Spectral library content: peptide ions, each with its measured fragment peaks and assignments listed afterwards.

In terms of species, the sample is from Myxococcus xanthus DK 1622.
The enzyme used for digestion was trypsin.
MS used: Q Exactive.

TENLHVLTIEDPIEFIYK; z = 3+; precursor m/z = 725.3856
<pre>
175.119; 6.1,
183.149; 16.7 internal PI-CO,
185.092; 6.2,
187.108; 4.5,
187.144; 13.9 internal LT-CO,
203.103; 15.4 a2,
211.144; 8.3 internal PI,
215.139; 12.9 internal LT,
231.098; 9.6 b2,
243.134; 7.1 internal IE,
245.077; 4.5 internal ED,
310.176; 20.5 y2,
340.187; 9.7 internal PIE,
374.170; 100.0,
390.207; 5.3,
423.260; 7.2 y3,
445.741; 6.5 b8-H2O++,
455.261; 27.2 y7++,
487.257; 16.5 internal PIEF,
567.288; 5.8 a5,
570.330; 15.9 y4,
595.285; 17.8 b5,
600.343; 8.9 internal PIEFI,
602.282; 4.7,
644.373; 5.6,
694.350; 29.4 b6,
699.373; 23.3 y5,
715.373; 4.8,
807.439; 17.9 b7,
808.428; 9.6,
812.455; 14.1 y6,
879.442; 4.9,
890.473; 29.7 b8-H2O,
908.483; 22.6 b8,
909.503; 52.7 y7,
1003.557; 12.9 b9-H2O,
1024.533; 17.3 y8,
1153.579; 12.4 y9,
1265.645; 6.7 b11,
1266.641; 6.7 b11 isotope
</pre>
Confidence: near certain, 99%

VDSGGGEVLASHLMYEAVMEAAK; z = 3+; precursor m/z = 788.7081
<pre>
169.097; 42.4,
175.119; 18.0,
187.107; 67.4 a2,
215.103; 100.0 b2,
218.150; 22.5 y2,
274.187; 8.1,
284.186; 7.8,
289.187; 26.4 y3,
297.156; 8.8,
302.133; 8.0 b3,
388.146; 14.0,
409.220; 13.7 internal LASH,
413.205; 8.4,
418.230; 20.1 y4,
487.213; 7.3,
549.268; 27.9 y5,
596.334; 14.3,
648.337; 7.3 y6,
719.377; 22.1 y7,
775.870; 14.3 y14++,
832.419; 26.9 y15++,
848.415; 21.0 y8,
881.949; 21.7 y16++,
888.448; 8.5,
893.993; 35.5,
975.478; 17.2,
1003.486; 15.7 y19++,
1011.477; 22.8 y9,
1031.995; 15.7 y20++,
1063.539; 22.6,
1064.546; 22.7,
1075.511; 23.9 y21++,
1076.015; 36.3 y21++ isotope,
1124.515; 8.1 y10-H2O,
1133.025; 18.0 y22++,
1142.531; 34.3 y10,
1255.609; 25.5 y11,
1392.656; 17.5 y12,
1479.684; 25.1 y13,
1550.742; 15.2 y14
</pre>
Confidence: very likely, 90%

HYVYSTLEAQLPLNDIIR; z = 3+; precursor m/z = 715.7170
<pre>
157.134; 10.8,
159.092; 86.3,
169.097; 6.3,
175.119; 22.2 y1,
183.150; 13.3 internal LP-CO,
185.129; 7.0,
200.103; 11.9 internal AQ,
211.144; 6.2 internal LP,
213.087; 13.2,
215.140; 9.3 internal TL,
243.134; 8.6 internal LE,
263.140; 6.6 internal YV,
301.129; 6.7 b2,
400.199; 7.3 b3,
401.287; 8.8 y3,
420.751; 17.9 y7++,
423.711; 7.9 b7-H2O++,
497.237; 7.9 b8++,
530.260; 10.4,
623.299; 7.4,
630.358; 10.4 y5,
633.337; 7.3,
697.368; 7.7,
733.330; 12.6 b6-H2O,
743.438; 7.5 y6,
748.367; 9.0,
751.338; 10.9 b6,
752.352; 6.4,
840.494; 100.0 y7,
846.417; 7.8 b7-H2O,
847.438; 17.6,
864.422; 12.4 b7,
889.488; 8.0,
953.575; 14.2 y8,
962.458; 8.0,
963.508; 9.2,
993.464; 13.3 b8,
1059.514; 65.4,
1064.514; 7.0 b9,
1192.556; 10.4 b10
</pre>
Confidence: near certain, 99%